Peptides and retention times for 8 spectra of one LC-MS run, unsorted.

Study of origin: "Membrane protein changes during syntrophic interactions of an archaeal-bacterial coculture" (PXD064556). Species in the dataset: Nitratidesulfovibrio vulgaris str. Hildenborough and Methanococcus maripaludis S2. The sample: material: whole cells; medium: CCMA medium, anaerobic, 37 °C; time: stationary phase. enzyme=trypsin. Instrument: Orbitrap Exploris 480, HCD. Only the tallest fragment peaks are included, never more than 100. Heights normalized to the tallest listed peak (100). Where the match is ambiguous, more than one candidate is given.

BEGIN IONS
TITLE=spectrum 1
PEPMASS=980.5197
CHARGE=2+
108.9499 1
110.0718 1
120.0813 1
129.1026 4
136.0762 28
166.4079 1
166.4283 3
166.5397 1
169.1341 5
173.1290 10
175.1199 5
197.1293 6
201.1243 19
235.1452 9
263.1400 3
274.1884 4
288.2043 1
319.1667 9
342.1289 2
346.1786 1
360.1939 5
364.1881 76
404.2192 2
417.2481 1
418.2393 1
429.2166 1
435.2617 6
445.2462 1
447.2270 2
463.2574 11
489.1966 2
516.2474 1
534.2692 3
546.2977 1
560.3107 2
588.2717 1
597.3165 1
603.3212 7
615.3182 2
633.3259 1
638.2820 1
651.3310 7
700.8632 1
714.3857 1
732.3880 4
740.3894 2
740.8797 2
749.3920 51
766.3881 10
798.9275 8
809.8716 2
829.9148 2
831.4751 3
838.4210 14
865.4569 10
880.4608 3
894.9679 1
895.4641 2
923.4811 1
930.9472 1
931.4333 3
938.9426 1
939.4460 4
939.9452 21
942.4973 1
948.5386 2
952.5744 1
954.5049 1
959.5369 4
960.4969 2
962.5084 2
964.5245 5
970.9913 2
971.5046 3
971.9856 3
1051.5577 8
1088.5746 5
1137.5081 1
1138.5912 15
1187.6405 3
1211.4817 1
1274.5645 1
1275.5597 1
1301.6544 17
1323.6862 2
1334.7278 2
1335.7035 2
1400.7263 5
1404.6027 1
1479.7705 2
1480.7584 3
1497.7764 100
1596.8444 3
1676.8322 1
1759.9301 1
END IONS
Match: SIYVPVYSSVVYGNKER, probability 99%
Labelled peaks:
1497.7764,y13+
364.1881,b3+
749.3920,y13++
136.0762,imm(Y)
201.1243,b2+
1301.6544,y11+
1138.5912,y10+
463.2574,b4+
766.3881,y6+
865.4569,y7+
173.1290,a2+
235.1452,int(YV-CO)
798.9275,y14++
1051.5577,y9+
651.3310,y11++
603.3212,y5+
435.2617,a4+
197.1293,int(VP)
1400.7263,y12+
175.1199,y1+
169.1341,int(VP-CO)
964.5245,y8+
360.1939,int(YVP)
1480.7584,y13-NH3+
263.1400,int(YV)
1596.8444,y14+
880.4608,y15++
971.5046,precursor-H2O++
560.3107,b5+
740.3894,y13-H2O++
447.2270,int(PVYS)
740.8797,y13-NH3++
1479.7705,y13-H2O+
633.3259,int(PVYSSV)
546.2977,y4+
445.2462,b4-H2O+
700.8632,y12++
346.1786,b3-H2O+
RT (min): 29.0

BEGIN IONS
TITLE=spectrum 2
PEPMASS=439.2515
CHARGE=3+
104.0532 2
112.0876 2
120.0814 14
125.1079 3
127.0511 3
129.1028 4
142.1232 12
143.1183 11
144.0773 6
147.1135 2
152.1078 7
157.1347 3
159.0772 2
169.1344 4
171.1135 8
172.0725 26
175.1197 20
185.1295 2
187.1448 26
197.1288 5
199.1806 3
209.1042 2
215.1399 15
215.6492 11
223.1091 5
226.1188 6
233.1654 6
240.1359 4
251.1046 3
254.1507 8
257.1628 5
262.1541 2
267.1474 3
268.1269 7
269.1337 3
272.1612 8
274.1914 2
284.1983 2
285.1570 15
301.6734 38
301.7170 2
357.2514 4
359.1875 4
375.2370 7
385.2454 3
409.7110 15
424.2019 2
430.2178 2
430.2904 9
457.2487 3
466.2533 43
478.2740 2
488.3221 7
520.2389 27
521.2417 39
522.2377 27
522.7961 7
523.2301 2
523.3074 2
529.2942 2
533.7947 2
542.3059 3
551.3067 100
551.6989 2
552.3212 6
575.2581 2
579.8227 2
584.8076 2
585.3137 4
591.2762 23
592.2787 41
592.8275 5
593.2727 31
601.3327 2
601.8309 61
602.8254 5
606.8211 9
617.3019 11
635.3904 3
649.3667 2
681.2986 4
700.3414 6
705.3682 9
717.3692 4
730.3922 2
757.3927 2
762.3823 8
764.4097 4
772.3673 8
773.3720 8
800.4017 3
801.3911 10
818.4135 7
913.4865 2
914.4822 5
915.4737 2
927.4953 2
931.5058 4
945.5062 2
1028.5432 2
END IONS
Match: LTGILTDGDVRR, probability 99%
Labelled peaks:
551.3067,y10++
601.8309,y11++
466.2533,y8++
301.6734,y5++
187.1448,a2+
175.1197,y1+
409.7110,y7++
215.1399,b2+
143.1183,int(GI-CO)
215.6492,y3++
801.3911,y7-NH3+
430.2904,y3+
254.1507,b3-H2O+
272.1612,b3+
171.1135,int(GI)
522.7961,y9++
818.4135,y7+
700.3414,y6-NH3+
197.1288,b2-H2O+
592.8275,y11-H2O++
585.3137,y5-NH3+
359.1875,y6++
931.5058,y8+
717.3692,y6+
357.2514,a4+
457.2487,y8-H2O++
385.2454,b4+
542.3059,y10-H2O++
800.4017,y7-H2O+
284.1983,int(GIL)
159.0772,int(TG)
112.0876,imm(R-NH3)
913.4865,y8-H2O+
Further peaks fit a co-eluting peptide: AHGSAQEFLISR [z=3] - b2+ 209.1042, y2+ 262.1541, y3+ 375.2370, y4+ 488.3221, y5+ 635.3904, b7+ 681.2986
RT (min): 19.7

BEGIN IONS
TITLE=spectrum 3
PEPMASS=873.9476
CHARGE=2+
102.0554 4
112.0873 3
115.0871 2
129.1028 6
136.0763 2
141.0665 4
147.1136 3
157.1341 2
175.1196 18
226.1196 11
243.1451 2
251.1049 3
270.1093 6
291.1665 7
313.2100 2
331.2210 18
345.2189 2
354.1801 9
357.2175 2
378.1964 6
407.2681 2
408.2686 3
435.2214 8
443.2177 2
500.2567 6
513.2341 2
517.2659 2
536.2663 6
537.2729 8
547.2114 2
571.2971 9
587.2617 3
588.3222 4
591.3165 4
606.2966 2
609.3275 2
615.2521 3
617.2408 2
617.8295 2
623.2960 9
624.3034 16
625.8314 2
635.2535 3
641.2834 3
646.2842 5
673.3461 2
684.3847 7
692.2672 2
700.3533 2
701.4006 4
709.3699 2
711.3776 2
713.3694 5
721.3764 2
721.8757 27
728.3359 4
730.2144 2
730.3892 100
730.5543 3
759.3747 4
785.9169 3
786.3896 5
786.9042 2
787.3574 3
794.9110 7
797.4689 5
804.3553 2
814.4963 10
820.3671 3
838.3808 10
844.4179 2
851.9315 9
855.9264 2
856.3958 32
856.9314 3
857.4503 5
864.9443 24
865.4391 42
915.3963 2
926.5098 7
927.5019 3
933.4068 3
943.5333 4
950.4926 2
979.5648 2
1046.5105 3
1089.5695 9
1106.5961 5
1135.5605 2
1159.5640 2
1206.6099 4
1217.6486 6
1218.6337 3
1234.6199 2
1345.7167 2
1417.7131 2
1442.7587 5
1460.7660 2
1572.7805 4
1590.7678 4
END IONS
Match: GTEPQQYEIIAGERR, probability 99%
Labelled peaks:
730.3892,y12++
865.4391,precursor-NH3++
721.8757,y12-NH3++
864.9443,precursor-H2O++
331.2210,y2+
175.1196,y1+
226.1196,int(PQ)
814.4963,y7+
354.1801,int(PQQ)
571.2971,y5-NH3+
1089.5695,y9-NH3+
926.5098,y8-NH3+
684.3847,y6-NH3+
794.9110,y13++
1217.6486,y10-NH3+
270.1093,b3-H2O+
500.2567,y4-NH3+
786.3896,y13-NH3++
1106.5961,y9+
797.4689,y7-NH3+
1442.7587,y12-NH3+
646.2842,int(PQQYE)
1572.7805,b14+
588.3222,y5+
701.4006,y6+
943.5333,y8+
102.0554,imm(E)
759.3747,int(PQQYEI)
141.0665,b2-H2O+
112.0873,imm(R-NH3)
933.4068,b8+
641.2834,b6+
785.9169,y13-H2O++
609.3275,y10-NH3++
673.3461,y11-NH3++
136.0763,imm(Y)
513.2341,b5+
313.2100,y2-H2O+
1159.5640,b10+
804.3553,b7+
721.3764,y12-H2O++
915.3963,b8-H2O+
617.8295,y10++
RT (min): 20.0

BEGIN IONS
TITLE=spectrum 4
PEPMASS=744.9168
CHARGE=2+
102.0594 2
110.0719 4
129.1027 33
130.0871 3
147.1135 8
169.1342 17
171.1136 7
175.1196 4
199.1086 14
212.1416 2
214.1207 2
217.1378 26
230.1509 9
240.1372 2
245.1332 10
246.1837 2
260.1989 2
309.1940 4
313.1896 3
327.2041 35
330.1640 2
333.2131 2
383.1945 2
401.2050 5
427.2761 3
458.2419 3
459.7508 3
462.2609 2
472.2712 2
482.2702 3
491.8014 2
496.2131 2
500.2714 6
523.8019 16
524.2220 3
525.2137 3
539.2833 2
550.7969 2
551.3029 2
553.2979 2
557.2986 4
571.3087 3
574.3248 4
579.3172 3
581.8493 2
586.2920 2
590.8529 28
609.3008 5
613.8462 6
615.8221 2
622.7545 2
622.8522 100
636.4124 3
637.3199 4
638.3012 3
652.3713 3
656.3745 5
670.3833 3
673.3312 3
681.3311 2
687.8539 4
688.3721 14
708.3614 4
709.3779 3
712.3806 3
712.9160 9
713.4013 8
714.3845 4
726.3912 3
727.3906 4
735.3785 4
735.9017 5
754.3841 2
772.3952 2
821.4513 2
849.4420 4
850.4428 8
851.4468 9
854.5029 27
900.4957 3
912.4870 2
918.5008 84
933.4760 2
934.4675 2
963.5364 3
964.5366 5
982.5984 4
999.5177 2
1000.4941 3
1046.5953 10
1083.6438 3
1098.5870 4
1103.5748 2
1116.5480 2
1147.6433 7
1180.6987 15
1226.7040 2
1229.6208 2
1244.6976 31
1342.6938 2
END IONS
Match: LMPTKPLVM(ox)ESVK, probability 99%
Labelled peaks:
622.8522,y11++
918.5008,y8+
327.2041,int(PTK)
129.1027,y1-H2O+
1244.6976,y11+
590.8529,y11-CH4SO++
854.5029,y8-CH4SO+
217.1378,a2+
523.8019,y9++
1180.6987,y11-CH4SO+
688.3721,y12++
199.1086,int(PT)
245.1332,b2+
1046.5953,y9+
230.1509,int(TK)
712.9160,precursor-CH4SO++
147.1135,y1+
171.1136,int(PT-CO)
1147.6433,y10+
613.8462,y11-H2O++
656.3745,y12-CH4SO++
982.5984,y9-CH4SO+
309.1940,int(PTK-H2O)
574.3248,y10++
708.3614,y6+
459.7508,y8++
1083.6438,y10-CH4SO+
900.4957,y8-H2O+
130.0871,y1-NH3+
458.2419,int(MPTK)
636.4124,int(PTKPLV)
821.4513,y7+
333.2131,y3+
491.8014,y9-CH4SO++
462.2609,y4+
212.1416,int(TK-H2O)
586.2920,int(PLVM(ox)E)
246.1837,y2+
RT (min): 17.7

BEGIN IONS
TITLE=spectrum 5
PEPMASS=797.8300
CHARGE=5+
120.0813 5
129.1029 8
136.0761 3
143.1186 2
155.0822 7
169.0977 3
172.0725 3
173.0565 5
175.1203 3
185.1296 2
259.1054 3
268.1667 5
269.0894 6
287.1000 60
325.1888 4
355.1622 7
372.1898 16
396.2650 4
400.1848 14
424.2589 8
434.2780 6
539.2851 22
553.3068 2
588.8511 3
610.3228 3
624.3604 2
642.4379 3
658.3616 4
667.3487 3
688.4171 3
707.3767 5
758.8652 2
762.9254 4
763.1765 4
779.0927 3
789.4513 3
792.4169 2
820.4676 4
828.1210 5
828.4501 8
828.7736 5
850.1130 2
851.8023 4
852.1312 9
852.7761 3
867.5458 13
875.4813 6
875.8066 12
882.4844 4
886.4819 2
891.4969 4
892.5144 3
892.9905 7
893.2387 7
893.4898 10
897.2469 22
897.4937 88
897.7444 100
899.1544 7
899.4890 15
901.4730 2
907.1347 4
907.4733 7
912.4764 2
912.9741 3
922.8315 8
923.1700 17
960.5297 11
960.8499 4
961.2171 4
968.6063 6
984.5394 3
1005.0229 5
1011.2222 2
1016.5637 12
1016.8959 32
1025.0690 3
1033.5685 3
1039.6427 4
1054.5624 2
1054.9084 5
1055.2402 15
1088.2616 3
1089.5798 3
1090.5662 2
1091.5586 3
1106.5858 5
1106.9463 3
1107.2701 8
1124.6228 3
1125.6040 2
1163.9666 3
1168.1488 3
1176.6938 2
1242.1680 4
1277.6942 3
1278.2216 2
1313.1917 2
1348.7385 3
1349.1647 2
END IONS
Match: DGNIPGLGVDPALAAAAFSAEKGVWSDKAHATPQGVVVLR, probability 99%
Labelled peaks:
287.1000,b3+
1016.8959,y30+++ iso1
539.2851,int(PGLGVD)
923.1700,y27+++ iso1
372.1898,a4+
899.4890,y26+++ iso1
1055.2402,y31+++ iso1
400.1848,b4+
867.5458,y8+
1016.5637,y30+++
960.5297,y18++
852.1312,y24+++ iso1
828.4501,y23+++ iso1
922.8315,y27+++
424.2589,int(PGLGV)
899.1544,y26+++
875.4813,y25+++
434.2780,y8++
269.0894,b3-H2O+
968.6063,y9+
173.0565,b2+
1054.9084,y31+++
268.1667,int(IPG)
120.0813,imm(F)
828.1210,y23+++
1039.6427,y10+
851.8023,y24+++
882.4844,y16++
325.1888,int(NIP)
688.4171,y13++
259.1054,a3+
588.8511,y11++
1168.1488,y22++
1106.9463,y33+++
789.4513,y15++
642.4379,y6+
175.1203,y1+
667.3487,b7+
1124.6228,y21++
779.0927,y22+++
624.3604,y12++
1176.6938,y11+
RT (min): 41.4

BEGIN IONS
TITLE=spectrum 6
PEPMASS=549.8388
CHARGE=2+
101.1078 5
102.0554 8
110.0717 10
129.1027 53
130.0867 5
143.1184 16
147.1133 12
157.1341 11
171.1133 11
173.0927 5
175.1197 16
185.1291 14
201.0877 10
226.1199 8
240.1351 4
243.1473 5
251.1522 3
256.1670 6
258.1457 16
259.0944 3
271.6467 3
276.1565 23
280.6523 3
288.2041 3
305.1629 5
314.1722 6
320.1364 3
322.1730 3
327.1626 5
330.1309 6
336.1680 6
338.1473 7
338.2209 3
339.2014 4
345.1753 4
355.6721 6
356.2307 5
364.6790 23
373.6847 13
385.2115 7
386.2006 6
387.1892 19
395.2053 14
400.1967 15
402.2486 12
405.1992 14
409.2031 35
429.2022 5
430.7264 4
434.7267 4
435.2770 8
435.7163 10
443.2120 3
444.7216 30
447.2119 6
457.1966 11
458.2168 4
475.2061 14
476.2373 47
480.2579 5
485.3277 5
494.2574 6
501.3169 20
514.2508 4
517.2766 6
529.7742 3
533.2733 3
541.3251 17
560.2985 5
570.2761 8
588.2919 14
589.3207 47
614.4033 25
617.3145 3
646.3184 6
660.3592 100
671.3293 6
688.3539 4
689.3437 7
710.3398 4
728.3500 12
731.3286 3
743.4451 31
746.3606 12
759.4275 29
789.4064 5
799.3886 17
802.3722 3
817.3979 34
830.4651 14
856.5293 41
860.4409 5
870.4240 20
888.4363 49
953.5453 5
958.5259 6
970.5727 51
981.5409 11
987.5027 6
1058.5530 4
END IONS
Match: KNLEIVGAVR, probability 99%
Labelled peaks:
970.5727,y9+
856.5293,y8+
743.4451,y7+
614.4033,y6+
501.3169,y5+
541.3251,precursor-NH3++
175.1197,y1+
402.2486,y4+
226.1199,b2-NH3+
102.0554,imm(E)
101.1078,a1+
356.2307,b3+
243.1473,b2+
953.5453,y9-NH3+
339.2014,b3-NH3+
338.2209,b3-H2O+
RT (min): 16.8

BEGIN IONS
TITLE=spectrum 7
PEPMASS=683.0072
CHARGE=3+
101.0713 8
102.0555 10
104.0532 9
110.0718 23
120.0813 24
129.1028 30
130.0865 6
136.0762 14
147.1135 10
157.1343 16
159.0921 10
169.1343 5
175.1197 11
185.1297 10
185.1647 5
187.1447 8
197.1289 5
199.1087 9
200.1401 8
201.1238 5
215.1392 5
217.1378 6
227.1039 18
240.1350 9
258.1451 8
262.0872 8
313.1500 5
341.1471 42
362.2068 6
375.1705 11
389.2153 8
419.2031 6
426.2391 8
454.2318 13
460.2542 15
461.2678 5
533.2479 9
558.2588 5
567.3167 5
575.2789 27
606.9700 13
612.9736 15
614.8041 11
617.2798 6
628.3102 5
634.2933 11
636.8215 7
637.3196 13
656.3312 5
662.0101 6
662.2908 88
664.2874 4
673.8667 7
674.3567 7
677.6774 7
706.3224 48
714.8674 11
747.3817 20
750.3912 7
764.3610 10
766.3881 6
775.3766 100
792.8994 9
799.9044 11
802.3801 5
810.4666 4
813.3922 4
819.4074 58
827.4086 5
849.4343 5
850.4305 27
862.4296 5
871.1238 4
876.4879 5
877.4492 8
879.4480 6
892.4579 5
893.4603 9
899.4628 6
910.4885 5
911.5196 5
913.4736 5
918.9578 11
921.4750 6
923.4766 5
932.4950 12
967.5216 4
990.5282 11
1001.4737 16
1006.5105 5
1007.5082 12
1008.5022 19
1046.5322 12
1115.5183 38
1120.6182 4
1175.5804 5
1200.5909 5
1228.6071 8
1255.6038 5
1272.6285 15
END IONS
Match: RFDNEIPENILMDANQK, probability 99%
Labelled peaks:
775.3766,b6+
662.2908,b5+
819.4074,y7+
706.3224,y6+
341.1471,int(PEN)
1115.5183,b9+
129.1028,y1-H2O+
575.2789,y5+
120.0813,imm(F)
747.3817,a6+
227.1039,int(PE)
1001.4737,b8+
460.2542,y4+
1272.6285,y11+
454.2318,int(NEIP)
932.4950,y8+
1046.5322,y9+
634.2933,a5+
614.8041,b10++
147.1135,y1+
102.0555,imm(E)
104.0532,imm(M)
199.1087,int(PE-CO)
533.2479,b4+
1228.6071,b10+
101.0713,imm(Q)
389.2153,y3+
258.1451,y2-NH3+
636.8215,y11++
130.0865,y1-NH3+
419.2031,b3+
558.2588,b9++
1175.5804,y10+
628.3102,y11-NH3++
1255.6038,y11-NH3+
802.3801,y7-NH3+
567.3167,int(PENIL)
RT (min): 31.3

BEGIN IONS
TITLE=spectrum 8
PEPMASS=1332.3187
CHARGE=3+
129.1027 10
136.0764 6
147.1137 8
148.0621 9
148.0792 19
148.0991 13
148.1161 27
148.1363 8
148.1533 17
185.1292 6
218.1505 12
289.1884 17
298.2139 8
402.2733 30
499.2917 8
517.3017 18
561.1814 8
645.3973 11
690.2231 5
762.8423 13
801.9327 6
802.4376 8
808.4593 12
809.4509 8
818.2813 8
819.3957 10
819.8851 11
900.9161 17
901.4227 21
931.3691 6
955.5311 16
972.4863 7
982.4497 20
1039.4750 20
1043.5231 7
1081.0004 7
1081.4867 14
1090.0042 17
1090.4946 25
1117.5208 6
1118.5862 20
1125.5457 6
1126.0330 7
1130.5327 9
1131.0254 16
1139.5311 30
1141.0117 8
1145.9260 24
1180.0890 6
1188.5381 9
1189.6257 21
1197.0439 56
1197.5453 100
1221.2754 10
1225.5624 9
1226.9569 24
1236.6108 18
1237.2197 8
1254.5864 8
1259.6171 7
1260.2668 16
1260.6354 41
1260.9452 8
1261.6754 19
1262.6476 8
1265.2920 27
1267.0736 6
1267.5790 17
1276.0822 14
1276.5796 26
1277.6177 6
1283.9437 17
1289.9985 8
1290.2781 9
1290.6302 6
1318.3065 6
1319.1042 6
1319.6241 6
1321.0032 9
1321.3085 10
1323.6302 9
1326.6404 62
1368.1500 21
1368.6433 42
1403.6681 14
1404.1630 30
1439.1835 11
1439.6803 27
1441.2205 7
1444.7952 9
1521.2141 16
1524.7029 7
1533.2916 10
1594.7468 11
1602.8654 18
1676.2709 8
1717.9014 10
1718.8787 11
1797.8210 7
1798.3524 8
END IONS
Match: SDDQDEGAIGKRHDIYYNTVDGTLAAAYFYKDLAAK, probability 99%
Labelled peaks:
1197.5453,b21++ iso1
1326.6404,precursor-NH3+++
1197.0439,b21++
1368.6433,b25++ iso1
1404.1630,b26++ iso1
1139.5311,b20++
402.2733,y4+
1439.6803,b27++ iso1
1276.5796,b23++ iso1
1189.6257,y10+
901.4227,b16++ iso1
1368.1500,b25++
982.4497,b17++
1118.5862,y9+
1039.4750,b18++
1602.8654,y15+
517.3017,y5+
1267.5790,b23-NH3++
900.9161,b16++
289.1884,y3+
1090.0042,b19++
1131.0254,b20-NH3++
955.5311,y8+
1081.4867,b19-NH3++
1403.6681,b26++
1276.0822,b23++
762.8423,b14++
808.4593,y7+
218.1505,y2+
645.3973,y6+
1439.1835,b27++
819.3957,b15++
129.1027,y1-H2O+
1717.9014,y16+
1188.5381,b21-NH3++
1323.6302,b24-H2O++
1444.7952,y13+
1130.5327,b20-H2O++
1225.5624,b22++
561.1814,b5+
1254.5864,b12-H2O+
499.2917,y5-H2O+
147.1137,y1+
818.2813,b8+
802.4376,y15++ iso1
1081.0004,b19-H2O++
1524.7029,b14+
1267.0736,b23-H2O++
136.0764,imm(Y)
931.3691,b9+
185.1292,int(AI)
801.9327,y15++
690.2231,b6+
RT (min): 36.1